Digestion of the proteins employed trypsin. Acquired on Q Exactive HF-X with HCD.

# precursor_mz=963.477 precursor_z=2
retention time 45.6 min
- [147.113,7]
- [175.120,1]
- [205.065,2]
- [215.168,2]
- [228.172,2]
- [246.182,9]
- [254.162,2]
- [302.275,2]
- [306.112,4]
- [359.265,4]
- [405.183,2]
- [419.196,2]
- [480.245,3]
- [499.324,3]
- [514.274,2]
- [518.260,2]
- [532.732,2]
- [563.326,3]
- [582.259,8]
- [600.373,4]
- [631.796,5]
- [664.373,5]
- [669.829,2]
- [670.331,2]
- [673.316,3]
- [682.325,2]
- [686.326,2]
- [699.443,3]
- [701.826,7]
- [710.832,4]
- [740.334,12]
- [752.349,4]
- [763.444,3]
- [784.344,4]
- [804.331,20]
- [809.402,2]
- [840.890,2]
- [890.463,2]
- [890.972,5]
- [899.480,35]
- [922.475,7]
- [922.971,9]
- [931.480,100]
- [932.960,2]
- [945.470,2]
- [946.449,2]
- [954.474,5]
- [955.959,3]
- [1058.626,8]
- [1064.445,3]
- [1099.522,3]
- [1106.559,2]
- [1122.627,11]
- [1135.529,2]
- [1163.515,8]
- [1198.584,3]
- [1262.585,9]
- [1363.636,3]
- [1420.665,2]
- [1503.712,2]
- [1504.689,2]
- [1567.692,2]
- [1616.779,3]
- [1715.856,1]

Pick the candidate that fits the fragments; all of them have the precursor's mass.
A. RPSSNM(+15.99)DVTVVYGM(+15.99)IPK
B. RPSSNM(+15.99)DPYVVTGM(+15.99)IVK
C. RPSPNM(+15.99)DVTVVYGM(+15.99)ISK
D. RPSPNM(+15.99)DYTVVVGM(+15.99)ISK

Pick B, RPSSNM(+15.99)DPYVVTGM(+15.99)IVK. Compare the matched b and y ions: 4 for A, 22 for B, 2 for C and 2 for D.

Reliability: very high
Assigned peaks: y1 = 147.113 | y2-H2O = 228.172 | y2 = 246.182 | b2 = 254.162 | internal-TGM(+15.99) = 306.112 | y3 = 359.265 | internal-VTGM(+15.99) = 405.183 | internal-TGM(+15.99)I = 419.196 | y5-CH4SO = 499.324 | b9²⁺ = 532.732 | y5 = 563.326 | b10²⁺ = 582.259 | y6-CH4SO = 600.373 | b11²⁺ = 631.796 | y6 = 664.373 | b12-H2O²⁺ = 673.316 | b12²⁺ = 682.325 | y7-CH4SO = 699.443 | b13-H2O²⁺ = 701.826 | b13²⁺ = 710.832 | b7-CH4SO = 740.334 | y7 = 763.444 | b14²⁺ = 784.344 | b7 = 804.331 | b15²⁺ = 840.890 | precursor-CH4SO²⁺ = 931.480 | precursor-H2O²⁺ = 954.474 | y10-CH4SO = 1058.626 | b9 = 1064.445 | b10-CH4SO = 1099.522 | y10 = 1122.627 | a10 = 1135.529 | b10 = 1163.515 | b11-CH4SO = 1198.584 | b11 = 1262.585 | b12 = 1363.636 | b13 = 1420.665 | b14 = 1567.692 | b15-CH4SO = 1616.779 | b16-CH4SO = 1715.856